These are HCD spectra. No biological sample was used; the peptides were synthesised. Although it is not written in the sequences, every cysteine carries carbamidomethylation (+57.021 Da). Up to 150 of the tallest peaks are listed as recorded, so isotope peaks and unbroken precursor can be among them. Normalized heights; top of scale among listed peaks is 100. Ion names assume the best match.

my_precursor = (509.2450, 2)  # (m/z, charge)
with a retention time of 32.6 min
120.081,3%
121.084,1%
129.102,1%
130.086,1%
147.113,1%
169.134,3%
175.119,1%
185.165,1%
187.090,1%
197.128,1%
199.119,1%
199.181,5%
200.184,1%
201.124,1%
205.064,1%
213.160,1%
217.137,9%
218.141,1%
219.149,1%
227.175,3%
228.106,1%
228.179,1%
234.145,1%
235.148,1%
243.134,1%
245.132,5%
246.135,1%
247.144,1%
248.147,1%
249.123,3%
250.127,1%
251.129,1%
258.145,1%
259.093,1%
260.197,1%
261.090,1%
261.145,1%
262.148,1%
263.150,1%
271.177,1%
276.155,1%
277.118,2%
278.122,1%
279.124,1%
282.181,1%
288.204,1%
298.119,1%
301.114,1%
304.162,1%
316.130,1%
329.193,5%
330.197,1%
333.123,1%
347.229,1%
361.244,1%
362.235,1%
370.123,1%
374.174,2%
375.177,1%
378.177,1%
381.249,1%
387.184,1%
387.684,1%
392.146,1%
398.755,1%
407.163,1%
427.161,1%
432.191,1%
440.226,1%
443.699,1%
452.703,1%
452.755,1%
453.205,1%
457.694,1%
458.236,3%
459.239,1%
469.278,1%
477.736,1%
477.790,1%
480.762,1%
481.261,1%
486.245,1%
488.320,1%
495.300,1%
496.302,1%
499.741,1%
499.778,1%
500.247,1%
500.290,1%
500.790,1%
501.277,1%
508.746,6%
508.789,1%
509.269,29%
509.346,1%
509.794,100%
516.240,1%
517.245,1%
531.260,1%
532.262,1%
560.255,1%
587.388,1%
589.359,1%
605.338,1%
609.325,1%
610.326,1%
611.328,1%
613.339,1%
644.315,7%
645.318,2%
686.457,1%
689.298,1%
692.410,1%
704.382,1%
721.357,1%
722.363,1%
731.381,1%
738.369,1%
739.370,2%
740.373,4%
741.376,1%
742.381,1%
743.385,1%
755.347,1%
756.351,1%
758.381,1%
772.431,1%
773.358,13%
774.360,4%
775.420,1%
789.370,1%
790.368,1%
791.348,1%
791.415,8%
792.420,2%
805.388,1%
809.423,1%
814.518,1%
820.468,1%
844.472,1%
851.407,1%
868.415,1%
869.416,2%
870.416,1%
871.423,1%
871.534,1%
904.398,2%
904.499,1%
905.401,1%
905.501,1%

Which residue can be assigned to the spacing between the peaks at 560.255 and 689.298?
The spacing comes out at 129.043. That corresponds to glutamate (E), residue mass 129.043.

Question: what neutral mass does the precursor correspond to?
The calculation (m/z − 1.00728) × 2 returns 1016.475 Da.

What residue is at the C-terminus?
Arginine [R].

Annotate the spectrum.
| m/z | ion |
|---|---|
| 175.119 | y1 |
| 329.193 | y3 |
| 458.236 | y4 |
| 644.315 | y5 |
| 773.358 | y6 |
| 387.184 | y6^2 |
| 904.398 | y7 |
| 452.703 | y7^2 |
| 245.132 | b2 |
| 374.174 | b3 |
| 560.255 | b4 |
| 689.298 | b5 |
| 440.226 | y4-18 |
| 755.347 | y6-18 |
| 378.177 | y6-18^2 |
| 443.699 | y7-18^2 |
| 217.137 | a2 |
| 532.262 | a4 |
| 261.090 | internal ME |
| 298.119 | internal EW-18 |
| 316.130 | internal EW |
| 218.141 | a2 M+1 |
| 246.135 | b2 M+1 |
| 330.197 | y3 M+1 |
| 375.177 | b3 M+1 |
| 387.684 | y6^2 M+1 |
| 453.205 | y7^2 M+1 |
| 459.239 | y4 M+1 |
| 645.318 | y5 M+1 |
| 756.351 | y6-18 M+1 |
| 774.360 | y6 M+1 |
| 905.401 | y7 M+1 |

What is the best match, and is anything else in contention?
LMEWEPGR
Match confidence: confident

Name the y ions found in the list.
y1, y3, y4, y5, y6 and y7.